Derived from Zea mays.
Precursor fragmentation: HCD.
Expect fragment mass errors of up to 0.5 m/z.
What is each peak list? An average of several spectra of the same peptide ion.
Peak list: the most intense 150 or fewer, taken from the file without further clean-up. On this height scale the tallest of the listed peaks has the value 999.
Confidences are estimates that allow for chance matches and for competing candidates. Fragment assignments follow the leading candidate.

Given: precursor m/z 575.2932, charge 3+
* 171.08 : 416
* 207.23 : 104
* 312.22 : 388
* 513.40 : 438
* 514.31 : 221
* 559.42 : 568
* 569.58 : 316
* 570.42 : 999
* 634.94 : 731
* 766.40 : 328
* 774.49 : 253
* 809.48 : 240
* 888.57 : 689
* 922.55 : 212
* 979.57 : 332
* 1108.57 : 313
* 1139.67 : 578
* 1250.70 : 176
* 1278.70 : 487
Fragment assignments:
* 513.40 = y9(2+)
* 559.42 = y5
* 569.58 = p-H2O(3+)
* 570.42 = y11(2+)
* 634.94 = y12(2+)
* 888.57 = y8
* 1139.67 = y11
* 1250.70 = y12-H2O or a12
* 1278.70 = b12
Top candidate: WGLVEGGHDVDIADLK (90%)
Mods: none
Elemental formula: C77H118N20O25
Theoretical neutral mass: 1722.8577 Da
Bonds covered: 6 of 15